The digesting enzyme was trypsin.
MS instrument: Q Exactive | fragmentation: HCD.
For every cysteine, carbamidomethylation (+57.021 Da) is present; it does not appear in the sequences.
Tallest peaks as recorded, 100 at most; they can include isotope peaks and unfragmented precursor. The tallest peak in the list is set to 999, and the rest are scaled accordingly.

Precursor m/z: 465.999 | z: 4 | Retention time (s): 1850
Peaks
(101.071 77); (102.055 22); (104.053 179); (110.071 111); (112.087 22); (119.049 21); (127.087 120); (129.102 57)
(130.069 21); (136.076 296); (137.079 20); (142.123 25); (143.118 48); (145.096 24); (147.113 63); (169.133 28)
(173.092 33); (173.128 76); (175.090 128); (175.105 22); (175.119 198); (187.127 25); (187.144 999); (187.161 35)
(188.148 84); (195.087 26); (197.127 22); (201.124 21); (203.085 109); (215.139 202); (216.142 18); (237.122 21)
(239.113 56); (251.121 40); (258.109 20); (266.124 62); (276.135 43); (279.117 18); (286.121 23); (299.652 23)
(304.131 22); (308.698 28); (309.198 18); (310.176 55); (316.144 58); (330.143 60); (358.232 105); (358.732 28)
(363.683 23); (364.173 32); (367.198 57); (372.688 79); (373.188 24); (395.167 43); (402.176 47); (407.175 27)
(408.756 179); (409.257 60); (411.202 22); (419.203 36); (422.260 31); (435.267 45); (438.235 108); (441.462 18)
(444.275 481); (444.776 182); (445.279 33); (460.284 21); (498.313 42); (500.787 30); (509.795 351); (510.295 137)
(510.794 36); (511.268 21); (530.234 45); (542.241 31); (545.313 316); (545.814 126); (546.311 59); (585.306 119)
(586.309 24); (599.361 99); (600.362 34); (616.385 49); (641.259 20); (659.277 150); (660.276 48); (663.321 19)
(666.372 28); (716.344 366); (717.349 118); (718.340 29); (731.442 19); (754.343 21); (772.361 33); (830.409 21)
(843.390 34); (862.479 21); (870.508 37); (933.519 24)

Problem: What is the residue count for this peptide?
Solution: 16 residues.

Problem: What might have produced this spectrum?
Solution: YTHQEIAMATVTALRR - 99%

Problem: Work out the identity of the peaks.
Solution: immonium Q = 101.071, immonium E = 102.055, immonium M = 104.053, immonium H = 110.071, immonium R-NH3 = 112.087, immonium Y = 136.076, immonium Y M+1 = 137.079, internal AT-CO = 145.096, internal AT = 173.092, internal TV-CO = 173.128, internal AM-CO = 175.090, y1 = 175.119, internal TV = 201.124, internal AM = 203.085, a2 = 237.122, internal TH = 239.113, internal QE = 258.109, internal HQ = 266.124, internal MAT-H2O = 286.121, internal MAT = 304.131, y5(2+) = 308.698, y5(2+) M+1 = 309.198, b5(2+) = 330.143, y6(2+) = 358.232, y6(2+) M+1 = 358.732, internal HQE = 395.167, b3 = 402.176, y7(2+) = 408.756, y7(2+) M+1 = 409.257, y8-H2O(2+) = 435.267, y8(2+) = 444.275, y8(2+) M+1 = 444.776, y8(2+) M+2 = 445.279, y4-NH3 = 498.313, y9-H2O(2+) = 500.787, y9(2+) = 509.795, y9(2+) M+1 = 510.295, y9(2+) M+2 = 510.794, b4 = 530.234, y10(2+) = 545.313, y10(2+) M+1 = 545.814, y10(2+) M+2 = 546.311, y5-NH3 = 599.361, y5-NH3 M+1 = 600.362, y5 = 616.385, b5 = 659.277, b5 M+1 = 660.276, y12(2+) = 666.372, b6-H2O = 754.343, b6 = 772.361, y8-NH3 = 870.508
Probable co-eluting peptide: TLMFAGYK [z=2] - y1 = 147.113, b2 = 215.139, y2 = 310.176, y3 = 367.198, y4 = 438.235, y5 = 585.306, y6 = 716.344